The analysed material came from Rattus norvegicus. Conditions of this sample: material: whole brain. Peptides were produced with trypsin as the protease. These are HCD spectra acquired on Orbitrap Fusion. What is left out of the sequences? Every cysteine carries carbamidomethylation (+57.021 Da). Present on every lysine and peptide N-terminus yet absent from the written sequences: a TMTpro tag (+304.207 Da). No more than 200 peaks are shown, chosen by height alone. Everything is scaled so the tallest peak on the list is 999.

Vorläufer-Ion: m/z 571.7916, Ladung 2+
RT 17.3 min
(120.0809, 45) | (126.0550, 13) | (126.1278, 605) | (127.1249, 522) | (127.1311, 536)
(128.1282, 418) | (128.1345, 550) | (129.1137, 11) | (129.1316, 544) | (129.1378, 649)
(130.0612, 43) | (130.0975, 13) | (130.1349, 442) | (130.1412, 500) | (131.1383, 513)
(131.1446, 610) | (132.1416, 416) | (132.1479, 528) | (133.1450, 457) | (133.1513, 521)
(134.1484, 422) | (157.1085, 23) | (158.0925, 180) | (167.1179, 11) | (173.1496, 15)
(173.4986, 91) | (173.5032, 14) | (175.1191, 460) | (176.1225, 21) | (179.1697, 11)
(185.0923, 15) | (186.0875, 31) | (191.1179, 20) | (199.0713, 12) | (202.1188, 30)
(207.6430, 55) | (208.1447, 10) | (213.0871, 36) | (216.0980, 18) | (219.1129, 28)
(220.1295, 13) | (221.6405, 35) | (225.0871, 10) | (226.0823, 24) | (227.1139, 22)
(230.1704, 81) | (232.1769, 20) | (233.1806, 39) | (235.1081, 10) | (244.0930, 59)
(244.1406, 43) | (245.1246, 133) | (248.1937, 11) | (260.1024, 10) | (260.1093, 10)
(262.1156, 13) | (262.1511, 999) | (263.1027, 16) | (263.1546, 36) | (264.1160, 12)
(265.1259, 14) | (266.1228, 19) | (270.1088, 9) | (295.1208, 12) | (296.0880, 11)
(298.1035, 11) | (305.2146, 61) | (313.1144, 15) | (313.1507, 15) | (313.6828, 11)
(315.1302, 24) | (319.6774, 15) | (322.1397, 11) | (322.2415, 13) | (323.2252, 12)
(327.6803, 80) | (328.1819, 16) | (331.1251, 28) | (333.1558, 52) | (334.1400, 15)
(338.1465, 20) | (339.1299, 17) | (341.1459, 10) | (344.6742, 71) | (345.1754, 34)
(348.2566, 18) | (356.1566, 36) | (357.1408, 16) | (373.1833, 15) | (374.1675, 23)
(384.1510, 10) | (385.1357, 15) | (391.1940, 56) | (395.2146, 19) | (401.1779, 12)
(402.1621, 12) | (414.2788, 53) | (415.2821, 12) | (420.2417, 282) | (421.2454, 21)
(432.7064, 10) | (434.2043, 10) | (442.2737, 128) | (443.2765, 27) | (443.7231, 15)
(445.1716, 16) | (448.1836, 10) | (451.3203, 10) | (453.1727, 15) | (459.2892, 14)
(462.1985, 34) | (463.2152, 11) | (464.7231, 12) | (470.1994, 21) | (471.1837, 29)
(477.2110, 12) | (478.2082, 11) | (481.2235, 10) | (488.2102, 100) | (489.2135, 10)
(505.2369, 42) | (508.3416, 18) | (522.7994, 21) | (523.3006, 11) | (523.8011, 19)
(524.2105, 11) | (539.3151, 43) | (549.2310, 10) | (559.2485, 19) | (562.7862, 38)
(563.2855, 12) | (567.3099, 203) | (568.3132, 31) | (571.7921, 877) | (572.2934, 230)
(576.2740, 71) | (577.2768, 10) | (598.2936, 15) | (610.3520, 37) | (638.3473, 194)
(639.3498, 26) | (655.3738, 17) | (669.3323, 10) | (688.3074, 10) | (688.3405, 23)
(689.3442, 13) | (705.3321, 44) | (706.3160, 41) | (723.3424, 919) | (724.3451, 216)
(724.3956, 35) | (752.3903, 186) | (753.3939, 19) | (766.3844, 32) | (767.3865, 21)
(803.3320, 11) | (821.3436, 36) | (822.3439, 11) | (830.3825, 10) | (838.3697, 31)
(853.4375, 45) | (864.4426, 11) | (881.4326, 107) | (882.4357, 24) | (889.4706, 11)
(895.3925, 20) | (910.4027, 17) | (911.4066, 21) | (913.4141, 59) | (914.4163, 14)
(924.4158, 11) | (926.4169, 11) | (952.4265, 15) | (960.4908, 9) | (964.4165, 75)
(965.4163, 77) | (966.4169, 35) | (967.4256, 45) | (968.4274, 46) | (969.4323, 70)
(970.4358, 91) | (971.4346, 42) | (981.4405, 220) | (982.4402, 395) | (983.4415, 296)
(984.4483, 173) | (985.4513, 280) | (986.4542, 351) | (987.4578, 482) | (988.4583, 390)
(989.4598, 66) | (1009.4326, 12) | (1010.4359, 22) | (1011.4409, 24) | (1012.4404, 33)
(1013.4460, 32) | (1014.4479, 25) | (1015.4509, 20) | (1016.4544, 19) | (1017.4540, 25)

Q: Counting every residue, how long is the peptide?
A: Peptide length = 7 residues.

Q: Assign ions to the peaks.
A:
175.1191  y1+ +R
262.1511  y2+ +S
391.1940  y3+ +E
505.2369  y4+ +N
576.2740  y5+ +A
723.3424  y6+ +F
420.2417  b1+ +D
567.3099  b2+ +F
638.3473  b3+ +A
752.3903  b4+ +N
881.4326  b5+ +E
157.1085  y1-H2O+
158.0925  y1-NH3+
244.1406  y2-H2O+
245.1246  y2-NH3+
373.1833  y3-H2O+
374.1675  y3-NH3+
488.2102  y4-NH3+
559.2485  y5-NH3+
705.3321  y6-H2O+
706.3160  y6-NH3+
539.3151  a2+
610.3520  a3+
724.3956  a4+
853.4375  a5+
562.7862  parent-H2O++
571.7921  parent++
186.0875  internal AN
191.1179  internal FA-CO
216.0980  internal NE-CO
219.1129  internal FA
226.0823  internal NE-H2O
244.0930  internal NE
313.1144  internal NES-H2O
315.1302  internal ANE
331.1251  internal NES
333.1558  internal FAN
402.1621  internal ANES
462.1985  internal FANE
120.0809  imm. F
129.1137  imm. R
305.2146  cleaved tag
126.1278  reporter
127.1249  reporter
127.1311  reporter
128.1282  reporter
128.1345  reporter
129.1316  reporter
129.1378  reporter
130.1349  reporter
130.1412  reporter
131.1383  reporter
131.1446  reporter
132.1416  reporter
132.1479  reporter
133.1450  reporter
133.1513  reporter
134.1484  reporter
176.1225  y1+ M+1
263.1546  y2+ M+1
421.2454  b1+ M+1
489.2135  y4-NH3+ M+1
563.2855  parent-H2O++ M+1
568.3132  b2+ M+1
572.2934  parent++ M+1
577.2768  y5+ M+1
639.3498  b3+ M+1
724.3451  y6+ M+1
753.3939  b4+ M+1
882.4357  b5+ M+1

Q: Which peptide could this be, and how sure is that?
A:
1) DFANESR - near certain

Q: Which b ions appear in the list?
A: b1, b2, b3, b4 and b5.

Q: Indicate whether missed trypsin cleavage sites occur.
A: Missed cleavages: none.